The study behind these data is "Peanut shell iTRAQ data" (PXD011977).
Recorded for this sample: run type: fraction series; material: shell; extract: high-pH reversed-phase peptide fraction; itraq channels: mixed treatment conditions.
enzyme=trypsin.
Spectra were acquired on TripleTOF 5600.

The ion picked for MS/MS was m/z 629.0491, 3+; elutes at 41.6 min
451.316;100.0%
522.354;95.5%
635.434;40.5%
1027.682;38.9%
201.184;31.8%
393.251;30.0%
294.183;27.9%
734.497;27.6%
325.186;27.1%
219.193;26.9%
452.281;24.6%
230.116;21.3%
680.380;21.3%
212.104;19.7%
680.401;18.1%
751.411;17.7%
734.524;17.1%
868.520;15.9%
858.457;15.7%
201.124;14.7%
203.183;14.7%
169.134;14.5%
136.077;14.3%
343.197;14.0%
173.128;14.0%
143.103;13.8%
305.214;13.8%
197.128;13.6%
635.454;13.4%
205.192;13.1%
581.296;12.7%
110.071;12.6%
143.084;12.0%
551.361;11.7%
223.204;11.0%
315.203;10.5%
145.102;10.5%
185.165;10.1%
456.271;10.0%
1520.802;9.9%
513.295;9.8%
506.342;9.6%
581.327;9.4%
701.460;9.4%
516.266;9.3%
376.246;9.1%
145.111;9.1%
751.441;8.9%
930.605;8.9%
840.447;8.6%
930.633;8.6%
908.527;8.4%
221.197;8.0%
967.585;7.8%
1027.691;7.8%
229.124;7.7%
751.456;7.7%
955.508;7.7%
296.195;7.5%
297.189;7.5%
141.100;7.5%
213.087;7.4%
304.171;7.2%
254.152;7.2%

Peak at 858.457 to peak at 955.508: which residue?
It works out to 97.051, which fits proline (P) (residue mass 97.053).

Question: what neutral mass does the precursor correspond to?
M = (m/z − 1.00728) × 3 = 1884.125 Da.

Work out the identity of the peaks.
451.316 y(1)+
522.354 y(2)+
635.434 y(3)+
1027.682 y(7)+
393.251 internal PPVV
294.183 internal PPV
734.497 y(4)+
325.186 b(4)-H2O+
230.116 b(3)+
212.104 b(3)-H2O+
858.457 b(9)+
201.124 internal SI
169.134 internal PV-CO
343.197 b(4)+
173.128 internal SI-CO
305.214 whole tag
197.128 internal PV
143.084 b(2)+
315.203 a(4)+
840.447 b(9)-H2O+
930.633 y(6)+
955.508 b(10)+
296.195 internal PVV
213.087 internal DP

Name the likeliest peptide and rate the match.
AASILSSLDPPVVLAK(+304.21)
Probability: 99%

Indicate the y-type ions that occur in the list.
y1, y2, y3, y4, y6 and y7.

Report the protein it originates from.
Protein disulfide-isomerase (Ahy_A07g033739, A0A445C9Y8), residues 76 to 91.

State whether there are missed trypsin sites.
None.

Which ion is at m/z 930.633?
m/z: 930.633 | Ion: y(6)+ | Description: the last 6 residues (PVVLAK), charge 1+